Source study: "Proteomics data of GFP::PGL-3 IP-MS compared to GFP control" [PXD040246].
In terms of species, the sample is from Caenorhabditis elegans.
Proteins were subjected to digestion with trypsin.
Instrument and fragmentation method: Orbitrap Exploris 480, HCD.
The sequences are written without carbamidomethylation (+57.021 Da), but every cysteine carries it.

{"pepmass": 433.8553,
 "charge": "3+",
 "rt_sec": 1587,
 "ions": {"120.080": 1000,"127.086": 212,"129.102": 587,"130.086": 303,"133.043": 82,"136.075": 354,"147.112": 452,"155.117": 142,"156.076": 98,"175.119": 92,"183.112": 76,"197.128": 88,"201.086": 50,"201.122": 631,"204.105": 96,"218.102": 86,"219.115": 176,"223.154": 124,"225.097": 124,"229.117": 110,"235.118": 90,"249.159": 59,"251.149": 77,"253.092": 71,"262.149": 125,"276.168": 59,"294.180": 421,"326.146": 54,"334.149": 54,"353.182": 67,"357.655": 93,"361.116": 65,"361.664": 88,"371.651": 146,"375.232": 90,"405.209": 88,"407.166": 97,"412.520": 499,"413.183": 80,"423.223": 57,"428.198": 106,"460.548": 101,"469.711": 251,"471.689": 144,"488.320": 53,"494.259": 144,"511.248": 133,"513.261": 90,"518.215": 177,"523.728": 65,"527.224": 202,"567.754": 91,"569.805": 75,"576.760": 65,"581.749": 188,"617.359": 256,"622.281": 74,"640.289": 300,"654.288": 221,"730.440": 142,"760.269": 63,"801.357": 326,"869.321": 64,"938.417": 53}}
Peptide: M(ox)VN(deam)HFCAEFK [very high, 99%]
Modifications: oxidation on M1 and deamidation on N3
Calculated mass: 1298.5424 Da
Mass error: +1.3 ppm
Bond coverage: 9 of 9
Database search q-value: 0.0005
Measured neutral mass: 1298.544 Da
Residues whose order the peaks leave open: none
Explained peaks: 120.080 [immonium F]; 129.102 [y1-H2O]; 130.086 [y1-NH3]; 133.043 [immonium C(cam)]; 147.112 [y1]; 183.112 [b2-CH4SO]; 219.115 [a2]; 276.168 [y2-H2O]; 294.180 [y2]; 361.116 [internal CAE]; 405.209 [y3-H2O]; 412.520 [precursor-CH4SO 3+]; 423.223 [y3]; 469.711 [y7 2+]; 494.259 [y4]; 518.215 [y8-H2O 2+]; 527.224 [y8 2+]; 567.754 [y9-H2O 2+]; 576.760 [y9 2+]; 654.288 [y5]; 801.357 [y6]; 938.417 [y7]